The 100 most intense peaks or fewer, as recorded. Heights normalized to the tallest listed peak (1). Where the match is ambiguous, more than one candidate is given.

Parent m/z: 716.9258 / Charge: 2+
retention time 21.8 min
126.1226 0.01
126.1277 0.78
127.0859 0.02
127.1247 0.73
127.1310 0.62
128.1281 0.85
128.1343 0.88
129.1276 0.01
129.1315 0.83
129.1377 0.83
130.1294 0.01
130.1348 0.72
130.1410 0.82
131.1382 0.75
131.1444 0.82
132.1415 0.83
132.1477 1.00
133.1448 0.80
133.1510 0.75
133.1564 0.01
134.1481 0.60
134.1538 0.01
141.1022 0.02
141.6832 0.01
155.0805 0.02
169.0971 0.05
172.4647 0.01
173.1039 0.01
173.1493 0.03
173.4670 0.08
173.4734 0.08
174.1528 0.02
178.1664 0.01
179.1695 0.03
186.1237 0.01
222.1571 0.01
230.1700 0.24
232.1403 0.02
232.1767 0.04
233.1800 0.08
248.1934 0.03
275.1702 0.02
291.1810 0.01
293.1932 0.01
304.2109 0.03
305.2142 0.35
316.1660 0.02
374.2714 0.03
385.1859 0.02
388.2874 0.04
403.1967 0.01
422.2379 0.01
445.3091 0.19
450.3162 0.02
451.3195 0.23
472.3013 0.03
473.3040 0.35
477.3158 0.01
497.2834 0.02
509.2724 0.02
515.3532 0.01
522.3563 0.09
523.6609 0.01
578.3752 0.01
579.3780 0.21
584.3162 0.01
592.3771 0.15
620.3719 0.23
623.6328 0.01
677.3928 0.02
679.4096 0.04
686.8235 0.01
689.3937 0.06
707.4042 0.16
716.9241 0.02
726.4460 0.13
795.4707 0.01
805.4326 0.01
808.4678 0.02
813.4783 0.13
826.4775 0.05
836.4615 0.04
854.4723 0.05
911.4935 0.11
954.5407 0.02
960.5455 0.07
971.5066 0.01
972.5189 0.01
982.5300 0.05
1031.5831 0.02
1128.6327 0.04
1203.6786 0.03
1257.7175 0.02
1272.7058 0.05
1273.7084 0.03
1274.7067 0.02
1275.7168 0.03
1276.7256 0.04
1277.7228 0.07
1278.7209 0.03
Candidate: (+304.21)-PAFSFGAK(+304.21)
Chance of being right: 0.99
Modifications: an iTRAQ 8-plex tag on the N-terminus and an iTRAQ 8-plex tag on K8; Molecular formula: C54[13C]14H105N15[15N]2O16; Calculated monoisotopic mass: 1431.8336 Da; Share of listed intensity explained: 16%; Cleavages seen: 7 of 7; Protein match: Nucleoporin NSP1 (NSP1, P14907); Protein's organism: Saccharomyces cerevisiae
Assigned peaks:
305.2142	cleaved tag
374.2714	a1
445.3091	a2
451.3195	y1
473.3040	b2
522.3563	y2
579.3780	y3
592.3771	a3
620.3719	b3
679.4096	a4
689.3937	b4-H2O
707.4042	b4
716.9241	precursor²⁺
726.4460	y4
795.4707	y5-H2O
813.4783	y5
826.4775	a5
836.4615	b5-H2O
854.4723	b5
911.4935	b6
954.5407	a7
960.5455	y6
982.5300	b7
1031.5831	y7

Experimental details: Sampled organism(s): Saccharomyces cerevisiae. Proteolysis: trypsin. MS/MS fragmentation: HCD.